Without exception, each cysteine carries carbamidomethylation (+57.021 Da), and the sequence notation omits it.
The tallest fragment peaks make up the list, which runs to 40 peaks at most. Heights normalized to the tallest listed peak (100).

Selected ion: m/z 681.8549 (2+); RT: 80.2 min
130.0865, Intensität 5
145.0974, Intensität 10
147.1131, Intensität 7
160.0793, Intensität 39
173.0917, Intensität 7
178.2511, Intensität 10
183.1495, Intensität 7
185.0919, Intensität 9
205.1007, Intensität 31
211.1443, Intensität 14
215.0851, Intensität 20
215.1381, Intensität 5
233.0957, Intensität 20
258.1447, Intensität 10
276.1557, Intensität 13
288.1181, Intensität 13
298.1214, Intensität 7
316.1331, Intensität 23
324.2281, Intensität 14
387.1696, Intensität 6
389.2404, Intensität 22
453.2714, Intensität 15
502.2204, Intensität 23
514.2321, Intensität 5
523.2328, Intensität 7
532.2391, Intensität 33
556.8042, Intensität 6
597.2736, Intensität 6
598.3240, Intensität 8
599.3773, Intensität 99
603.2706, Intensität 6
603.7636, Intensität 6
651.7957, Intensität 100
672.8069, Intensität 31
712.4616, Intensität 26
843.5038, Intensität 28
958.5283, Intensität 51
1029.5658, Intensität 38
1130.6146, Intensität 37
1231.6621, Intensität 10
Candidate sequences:
- MTTADMLPIIEK | 99%
Precursor mass error: +1.3 ppm; Matched intensity: 64%; Bonds covered: 10 of 11; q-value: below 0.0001; Measured neutral mass: 1361.695 Da; Order not fixed by the main ion series: P8-I9
Peak annotations:
y1	147.11
y2	276.16
y3	389.24
y5	599.38
y6	712.46
y7	843.50
y8	958.53
y9	1029.57
y10	1130.61
y11	1231.66
b2	233.10
y1-NH3	130.09
y2-H2O	258.14
y10-H2O²⁺	556.80
b2-H2O	215.09
b3-H2O	316.13
b4-H2O	387.17
a2	205.10
internal TA-CO	145.10
internal TA	173.09
internal LP-CO	183.15
internal LP	211.14
internal TAD	288.12
internal LPI	324.23
internal PIIE	453.27

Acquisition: Species of origin: Moorella thermoacetica ATCC 39073. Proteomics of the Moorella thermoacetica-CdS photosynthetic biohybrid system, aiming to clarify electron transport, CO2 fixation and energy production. Proteins extracted with 1% SDS and 8 M urea, sonicated, trypsin digested, C18 spin column cleanup; EASY-nano-LC 1200 coupled to Orbitrap Fusion Lumos, DDA, label-free. Peptides were produced with trypsin as the protease. Fragment spectra were generated by HCD and measured on Orbitrap Fusion Lumos.